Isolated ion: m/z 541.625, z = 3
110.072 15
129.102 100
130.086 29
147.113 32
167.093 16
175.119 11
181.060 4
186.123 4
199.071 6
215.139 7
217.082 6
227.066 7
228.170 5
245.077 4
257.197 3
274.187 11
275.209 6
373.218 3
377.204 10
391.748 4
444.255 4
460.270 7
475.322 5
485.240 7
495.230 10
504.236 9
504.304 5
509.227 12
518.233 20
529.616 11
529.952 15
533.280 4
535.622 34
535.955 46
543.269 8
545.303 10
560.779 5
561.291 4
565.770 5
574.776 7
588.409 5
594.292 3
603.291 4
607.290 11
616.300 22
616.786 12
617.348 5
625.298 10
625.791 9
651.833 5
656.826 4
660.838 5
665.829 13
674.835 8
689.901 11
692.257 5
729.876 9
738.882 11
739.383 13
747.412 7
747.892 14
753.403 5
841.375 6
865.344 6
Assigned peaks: Imm-H at 110.072; y1-H2O at 129.102; y1-NH3 at 130.086; y1 at 147.113; LT internal at 215.139; a2 at 217.082; b2-H2O at 227.066; VK internal at 228.170; b2 at 245.077; y2-H2O at 257.197; y2 at 275.209; y6++ at 391.748; y12+++ at 460.270; y4 at 475.322; y9++ at 504.304; b9-H2O++ at 509.227; b9++ at 518.233; PGAH[Carbamidomethyl]L internal at 533.280; prec-H2O+++ at 535.622; prec-NH3+++ at 535.955; b10-H2O++ at 565.770; b10++ at 574.776; y5 at 588.409; b11-H2O++ at 616.300; b11-NH3++ at 616.786; b11++ at 625.298; b12-H2O++ at 665.829; b12++ at 674.835; y12++ at 689.901; b13-H2O++ at 729.876; b13++ at 738.882; b13++ isotope at 739.383; y13++ at 747.412; b8 at 841.375
Call: EDSQRPGAH[Carbamidomethyl]LTVKK (confidence 90%)
Mods: carbamidomethylation on H9 | Elemental formula: C68H115N23O23 | Explained intensity: 69% | Backbone bonds with an ion: 9 of 13 | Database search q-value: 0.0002 | Neutral mass: 1621.853 Da | Stretches of unproven order: S3-R5, P6-A8

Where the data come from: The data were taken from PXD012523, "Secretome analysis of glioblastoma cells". Species of origin: Homo sapiens. The sample: strain: LN308 glioblastoma cell line; material: conditioned medium (secretome); medium: serum-free DMEM; extract: ethanol-precipitated proteins, tryptic digest. Cleaved with trypsin. These are HCD spectra acquired on Q Exactive.